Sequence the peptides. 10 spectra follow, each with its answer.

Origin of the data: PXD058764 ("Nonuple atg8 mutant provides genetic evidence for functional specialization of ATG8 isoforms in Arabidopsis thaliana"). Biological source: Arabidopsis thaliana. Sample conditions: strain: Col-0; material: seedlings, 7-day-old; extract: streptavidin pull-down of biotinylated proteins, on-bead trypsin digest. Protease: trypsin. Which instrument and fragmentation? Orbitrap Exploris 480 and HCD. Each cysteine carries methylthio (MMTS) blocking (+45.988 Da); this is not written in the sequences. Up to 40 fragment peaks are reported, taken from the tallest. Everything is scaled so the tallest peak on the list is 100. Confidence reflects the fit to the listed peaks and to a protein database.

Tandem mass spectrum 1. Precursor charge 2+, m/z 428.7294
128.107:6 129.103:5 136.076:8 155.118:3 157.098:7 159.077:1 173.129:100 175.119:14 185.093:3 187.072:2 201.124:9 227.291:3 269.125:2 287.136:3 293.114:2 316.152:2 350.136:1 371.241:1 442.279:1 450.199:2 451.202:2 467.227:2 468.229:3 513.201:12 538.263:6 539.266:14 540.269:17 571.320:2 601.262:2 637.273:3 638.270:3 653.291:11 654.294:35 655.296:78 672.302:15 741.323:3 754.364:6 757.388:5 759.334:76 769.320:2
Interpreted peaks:
y1+ +R: 175.119
y3+ +PV: 371.241
y4+ +A: 442.279
y5+ +E: 571.320
y7+ +GE: 757.388
b2+ +VG: 157.098
a2+: 129.103
Candidates, best first: {"VGEEAPVR": "90%"}
Chemical formula: C36H61N11O13 | Theoretical neutral mass: 855.4450 Da | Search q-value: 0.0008 | Precursor neutral mass: 855.444 Da

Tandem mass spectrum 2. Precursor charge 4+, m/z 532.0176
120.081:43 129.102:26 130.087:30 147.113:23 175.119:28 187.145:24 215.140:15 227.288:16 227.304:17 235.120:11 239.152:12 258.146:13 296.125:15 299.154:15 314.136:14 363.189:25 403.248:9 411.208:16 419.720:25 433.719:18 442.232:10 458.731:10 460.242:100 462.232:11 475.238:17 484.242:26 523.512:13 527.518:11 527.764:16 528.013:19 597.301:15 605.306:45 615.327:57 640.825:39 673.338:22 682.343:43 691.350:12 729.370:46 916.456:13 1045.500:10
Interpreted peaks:
y1+ +K: 147.113
y3+ +SE: 363.189
y4+ +P: 460.242
y5+ +H: 597.301
y5++: 299.154
y8+ +ATF: 916.456
y8++: 458.731
y9+ +E: 1045.500
b3+ +VRF: 403.248
b5+ +PD: 615.327
b6+ +N: 729.370
b7++ +H: 433.719
b8++ +T: 484.242
b10++ +LE: 605.306
b11++ +A: 640.825
b12++ +T: 691.350
y1-H2O+: 129.102
y1-NH3+: 130.087
y2-H2O+: 258.146
y4-H2O+: 442.232
b2-NH3+: 239.152
b2-NH3++: 120.081
b8-H2O++: 475.238
b12-H2O++: 682.343
p-H2O++++: 527.518
p-NH3++++: 527.764
internal TL-CO: 187.145
internal TL: 215.140
internal HP: 235.120
internal PSE-H2O: 296.125
internal PSE: 314.136
p-NH3++++ isotope: 528.013
Candidates, best first: {"VRFPDNHTLEATFHPSEK": "99%"}
Chemical formula: C95H141N27O29 | Theoretical neutral mass: 2124.0389 Da | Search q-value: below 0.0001 | Precursor neutral mass: 2124.041 Da

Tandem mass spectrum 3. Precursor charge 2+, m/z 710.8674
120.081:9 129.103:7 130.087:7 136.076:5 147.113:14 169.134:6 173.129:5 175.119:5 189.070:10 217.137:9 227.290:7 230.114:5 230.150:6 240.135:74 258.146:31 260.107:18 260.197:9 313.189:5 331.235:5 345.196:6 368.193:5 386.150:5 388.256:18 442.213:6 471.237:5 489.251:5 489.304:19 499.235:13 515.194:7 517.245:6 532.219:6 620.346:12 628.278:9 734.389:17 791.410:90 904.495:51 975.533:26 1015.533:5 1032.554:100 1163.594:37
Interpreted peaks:
y1+ +K: 147.113
y2+ +I: 260.197
y3+ +A: 331.235
y4+ +G: 388.256
y5+ +T: 489.304
y6+ +M: 620.346
y7+ +N: 734.389
y8+ +G: 791.410
y9+ +L: 904.495
y10+ +A: 975.533
y11+ +G: 1032.554
y12+ +M: 1163.594
b3+ +GSI: 258.146
b6+ +MGA: 517.245
y1-H2O+: 129.103
y1-NH3+: 130.087
y11-NH3+: 1015.533
b3-H2O+: 240.135
b6-H2O+: 499.235
a3+: 230.150
a6+: 489.251
internal MG: 189.070
internal TGA: 230.114
internal MGA: 260.107
Candidates, best first: {"GSIMGALGNMTGAIK": "99%"}
Chemical formula: C59H105N17O19S2 | Theoretical neutral mass: 1419.7214 Da | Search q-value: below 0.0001 | Precursor neutral mass: 1419.720 Da

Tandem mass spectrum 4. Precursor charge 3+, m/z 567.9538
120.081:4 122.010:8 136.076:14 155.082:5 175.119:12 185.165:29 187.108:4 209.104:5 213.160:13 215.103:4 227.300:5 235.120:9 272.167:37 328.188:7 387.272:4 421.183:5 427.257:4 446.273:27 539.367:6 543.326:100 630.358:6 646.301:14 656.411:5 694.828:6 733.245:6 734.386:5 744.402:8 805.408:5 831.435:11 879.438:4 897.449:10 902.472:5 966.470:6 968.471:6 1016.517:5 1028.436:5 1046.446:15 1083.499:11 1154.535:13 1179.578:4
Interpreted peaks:
y1+ +R: 175.119
y4+ +GIT: 446.273
y5+ +P: 543.326
y5++: 272.167
y6+ +L: 656.411
y7+ +C: 805.408
y8+ +Y: 968.471
y9+ +D: 1083.499
y10+ +A: 1154.535
y11++ +H: 646.301
y12++ +P: 694.828
b2+ +VL: 213.160
b7+: 734.386
b8+ +Y: 897.449
b9+ +C: 1046.446
b8-H2O+: 879.438
b9-H2O+: 1028.436
a2+: 185.165
internal PG: 155.082
internal HA: 209.104
internal PH: 235.120
internal PHAD: 421.183
internal PHADYC: 733.245
Imm-Y: 136.076
Candidates, best first: {"VLTPHADYCLPGITR": "99%"}
Chemical formula: C75H120N20O21S2 | Theoretical neutral mass: 1700.8378 Da | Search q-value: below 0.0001 | Precursor neutral mass: 1700.840 Da

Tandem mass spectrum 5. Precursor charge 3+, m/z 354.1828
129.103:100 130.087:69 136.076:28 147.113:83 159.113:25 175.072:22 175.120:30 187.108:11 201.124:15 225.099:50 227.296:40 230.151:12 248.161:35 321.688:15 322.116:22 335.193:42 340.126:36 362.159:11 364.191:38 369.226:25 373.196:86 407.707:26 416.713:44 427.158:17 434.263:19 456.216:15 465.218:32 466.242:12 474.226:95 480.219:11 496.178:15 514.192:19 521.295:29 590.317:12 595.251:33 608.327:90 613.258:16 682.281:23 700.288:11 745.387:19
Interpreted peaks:
y1+ +K: 147.113
y2+ +T: 248.161
y3+ +S: 335.193
y4+ +V: 434.263
y5+ +S: 521.295
y6+ +S: 608.327
y7+ +H: 745.387
y7++: 373.196
y8++ +S: 416.713
y9++ +D: 474.226
y1-H2O+: 129.103
y1-NH3+: 130.087
y2-H2O+: 230.151
y6-H2O+: 590.317
y7-H2O++: 364.191
y8-H2O++: 407.707
y9-H2O++: 465.218
a2+: 201.124
internal SV-CO: 159.113
internal SS: 175.072
internal SV: 187.108
internal SH: 225.099
internal DSH-H2O: 322.116
internal DSH: 340.126
internal DSHS: 427.158
Candidates, best first: {"IDSHSSVSTK": "90%"}
Chemical formula: C43H73N13O18 | Theoretical neutral mass: 1059.5197 Da | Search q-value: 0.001 | From protein: Mitochondrial outer membrane protein porin 4 (VDAC4, Q9FKM2) | Precursor neutral mass: 1059.527 Da

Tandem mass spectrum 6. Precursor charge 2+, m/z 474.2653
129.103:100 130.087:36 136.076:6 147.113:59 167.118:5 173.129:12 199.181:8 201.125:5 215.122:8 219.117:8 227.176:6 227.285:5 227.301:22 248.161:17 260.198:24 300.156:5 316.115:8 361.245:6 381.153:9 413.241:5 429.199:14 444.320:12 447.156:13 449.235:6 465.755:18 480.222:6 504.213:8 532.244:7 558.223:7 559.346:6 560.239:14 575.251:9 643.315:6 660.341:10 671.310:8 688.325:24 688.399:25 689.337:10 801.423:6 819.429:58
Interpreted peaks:
y1+ +K: 147.113
y2+ +I: 260.198
y4+ +AL: 444.320
y5+ +D: 559.346
y7+ +ME: 819.429
b4+: 504.213
b5+ +A: 575.251
b7+ +LI: 801.423
y1-H2O+: 129.103
y1-NH3+: 130.087
b5-NH3+: 558.223
b6-NH3+: 671.310
p-NH3++: 465.755
internal LI-CO: 199.181
internal LI: 227.176
internal DAL: 300.156
internal EDA: 316.115
internal DALI: 413.241
internal EDAL: 429.199
internal MEDA: 447.156
Candidates, best first: {"KMEDALIK": "99%"}
Chemical formula: C41H74N10O13S | Theoretical neutral mass: 946.5158 Da | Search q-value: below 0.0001 | Precursor neutral mass: 946.516 Da

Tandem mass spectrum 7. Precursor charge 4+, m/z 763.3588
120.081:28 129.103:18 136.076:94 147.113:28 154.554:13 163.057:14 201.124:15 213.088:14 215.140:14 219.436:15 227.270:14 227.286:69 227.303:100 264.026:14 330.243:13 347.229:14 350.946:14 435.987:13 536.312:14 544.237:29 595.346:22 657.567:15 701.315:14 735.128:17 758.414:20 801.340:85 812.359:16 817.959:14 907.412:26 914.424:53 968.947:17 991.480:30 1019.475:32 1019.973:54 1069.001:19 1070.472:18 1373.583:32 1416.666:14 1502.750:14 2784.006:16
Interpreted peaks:
y1+ +K: 147.113
y3+ +TV: 347.229
y5+ +TF: 595.346
y6+ +Y: 758.414
y7+ +C: 907.412
y8+ +Y: 1070.472
y11+ +STD: 1373.583
y13++ +HL: 812.359
y16++ +LAE: 968.947
y17++ +T: 1019.475
y18++ +V: 1069.001
b5+: 544.237
b7+ +EQ: 801.340
b8+ +I: 914.424
y1-H2O+: 129.103
internal VT: 201.124
internal TL: 215.140
Imm-F: 120.081
Imm-Y: 136.076
y17++ isotope: 1019.973
Candidates, best first: {"KADNDEQIVTLAEHLSTDYCYTFTVK": "99%"}
Chemical formula: C133H204N32O46S2 | Theoretical neutral mass: 3049.4049 Da | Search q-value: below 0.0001 | Precursor neutral mass: 3049.406 Da

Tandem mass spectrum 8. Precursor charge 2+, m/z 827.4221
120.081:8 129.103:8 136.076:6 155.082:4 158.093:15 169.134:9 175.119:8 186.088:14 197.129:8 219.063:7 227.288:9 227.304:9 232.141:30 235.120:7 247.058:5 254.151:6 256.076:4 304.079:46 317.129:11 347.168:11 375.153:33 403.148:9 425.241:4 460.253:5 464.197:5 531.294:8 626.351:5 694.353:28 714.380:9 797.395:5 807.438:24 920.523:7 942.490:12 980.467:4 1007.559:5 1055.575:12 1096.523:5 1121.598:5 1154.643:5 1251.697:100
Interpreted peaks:
y1+ +R: 175.119
y6+: 714.380
y8+ +DL: 942.490
y9+ +I: 1055.575
y10+ +V: 1154.643
y11+ +P: 1251.697
y11++: 626.351
b2+ +CP: 247.058
b3+ +G: 304.079
b4+ +V: 403.148
y1-NH3+: 158.093
a2+: 219.063
a4+: 375.153
internal PG: 155.082
internal VP-CO: 169.134
internal VP: 197.129
internal PGV: 254.151
internal PVID: 425.241
Candidates, best first: {"CPGVPVIDLPEAIER": "99%"}
Chemical formula: C72H120N18O22S2 | Theoretical neutral mass: 1652.8266 Da | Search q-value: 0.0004 | From protein: Inositol-tetrakisphosphate 1-kinase 1 (ITPK1, Q9SBA5) | Precursor neutral mass: 1652.830 Da

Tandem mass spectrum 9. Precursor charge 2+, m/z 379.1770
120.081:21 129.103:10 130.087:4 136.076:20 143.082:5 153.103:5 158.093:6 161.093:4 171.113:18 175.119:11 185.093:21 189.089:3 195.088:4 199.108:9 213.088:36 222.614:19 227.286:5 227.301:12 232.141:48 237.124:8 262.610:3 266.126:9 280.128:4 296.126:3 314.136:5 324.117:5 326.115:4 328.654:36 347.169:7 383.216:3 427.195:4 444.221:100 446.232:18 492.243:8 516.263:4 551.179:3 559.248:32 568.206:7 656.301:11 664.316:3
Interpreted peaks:
y1+ +R: 175.119
y2+ +G: 232.141
y3+ +D: 347.169
y4+ +P: 444.221
y4++: 222.614
y5+ +D: 559.248
y5++: 280.128
y6+ +P: 656.301
y6++: 328.654
b2+ +TP: 199.108
b3+ +D: 314.136
y1-NH3+: 158.093
y4-NH3+: 427.195
b3-H2O+: 296.126
a2+: 171.113
internal PD-CO: 185.093
internal PD: 213.088
Candidates, best first: {"TPDPDGR": "99%"}
Chemical formula: C30H48N10O13 | Theoretical neutral mass: 756.3402 Da | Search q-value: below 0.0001 | Precursor neutral mass: 756.339 Da

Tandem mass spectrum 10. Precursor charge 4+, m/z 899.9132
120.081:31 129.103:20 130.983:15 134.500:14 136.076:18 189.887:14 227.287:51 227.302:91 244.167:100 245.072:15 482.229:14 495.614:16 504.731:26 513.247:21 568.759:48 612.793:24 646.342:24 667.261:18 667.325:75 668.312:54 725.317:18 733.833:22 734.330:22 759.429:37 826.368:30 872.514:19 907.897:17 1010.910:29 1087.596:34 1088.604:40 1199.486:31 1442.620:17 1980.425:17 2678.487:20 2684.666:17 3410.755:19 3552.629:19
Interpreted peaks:
y2+ +PK: 244.167
y6+: 646.342
y7+ +I: 759.429
y8+ +L: 872.514
y10+ +NT: 1087.596
b6+: 667.325
b9++ +PDE: 504.731
b10++ +Q: 568.759
b12++ +AQ: 668.312
b13++ +M: 733.833
b15++ +AN: 826.368
b16++ +Y: 907.897
b18++ +CG: 1010.910
y1-H2O+: 129.103
b13-NH3++: 725.317
Imm-F: 120.081
Imm-Y: 136.076
b13++ isotope: 734.330
y10+ isotope: 1088.604
Candidates, best first: {"RHNSATPDEQAQMANYCGFDNLNTLIDSTVPK": "90%"}
Chemical formula: C150H234N44O53S3 | Theoretical neutral mass: 3595.6130 Da | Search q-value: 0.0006 | Precursor neutral mass: 3595.624 Da